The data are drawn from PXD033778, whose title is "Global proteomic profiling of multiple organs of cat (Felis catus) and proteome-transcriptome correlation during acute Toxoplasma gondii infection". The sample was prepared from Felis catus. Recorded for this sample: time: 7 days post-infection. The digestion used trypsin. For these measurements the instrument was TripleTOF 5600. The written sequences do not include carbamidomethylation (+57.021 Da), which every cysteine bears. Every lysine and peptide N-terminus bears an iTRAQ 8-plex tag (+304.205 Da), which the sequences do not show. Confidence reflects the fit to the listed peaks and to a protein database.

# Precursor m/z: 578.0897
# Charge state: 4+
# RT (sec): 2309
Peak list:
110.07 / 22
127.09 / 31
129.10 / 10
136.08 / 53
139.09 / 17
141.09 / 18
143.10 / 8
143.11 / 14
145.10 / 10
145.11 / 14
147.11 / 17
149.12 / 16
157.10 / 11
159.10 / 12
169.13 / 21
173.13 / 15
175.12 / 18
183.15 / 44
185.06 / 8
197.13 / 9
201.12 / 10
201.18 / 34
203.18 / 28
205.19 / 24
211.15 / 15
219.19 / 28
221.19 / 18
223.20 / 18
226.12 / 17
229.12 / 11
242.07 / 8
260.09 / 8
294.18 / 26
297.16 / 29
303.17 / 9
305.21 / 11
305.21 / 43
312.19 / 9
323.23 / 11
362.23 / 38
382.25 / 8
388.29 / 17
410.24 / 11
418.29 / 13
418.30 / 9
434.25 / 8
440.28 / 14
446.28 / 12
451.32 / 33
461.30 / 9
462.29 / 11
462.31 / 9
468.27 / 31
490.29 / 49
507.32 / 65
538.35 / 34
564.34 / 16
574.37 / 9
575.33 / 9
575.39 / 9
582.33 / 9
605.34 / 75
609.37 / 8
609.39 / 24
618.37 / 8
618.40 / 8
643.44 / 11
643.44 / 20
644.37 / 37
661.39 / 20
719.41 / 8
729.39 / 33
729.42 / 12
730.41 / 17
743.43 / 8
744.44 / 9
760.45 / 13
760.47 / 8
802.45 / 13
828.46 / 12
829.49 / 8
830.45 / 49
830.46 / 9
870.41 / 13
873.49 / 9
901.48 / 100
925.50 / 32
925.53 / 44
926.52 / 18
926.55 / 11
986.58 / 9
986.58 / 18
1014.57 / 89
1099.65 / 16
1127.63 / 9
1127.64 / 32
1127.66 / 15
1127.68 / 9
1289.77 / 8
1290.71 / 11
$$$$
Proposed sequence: YHPQALIYPLTVASK [secure, 99%]
Modified residues: only the fixed ones; Molecular formula: C95[13C]14H173N25[15N]2O27; Error: -4.7 ppm; Matched intensity: 32%; Source protein: Serine/threonine-protein kinase mTOR (MTOR, A0ABI8AKT5); Organism: Felis catus; Observed mass: 2308.330 Da
Fragment annotation: [(110.07, "immonium H"), (136.08, "immonium Y"), (297.16, "int. PQA"), (303.17, "b2^2"), (440.28, "a1"), (451.32, "y1"), (468.27, "b1"), (538.35, "y2"), (605.34, "b2"), (609.39, "y3"), (802.45, "a4"), (830.45, "b4"), (873.49, "a5"), (901.48, "b5"), (986.58, "a6"), (1014.57, "b6"), (1099.65, "a7"), (1127.66, "b7"), (1290.71, "b8")]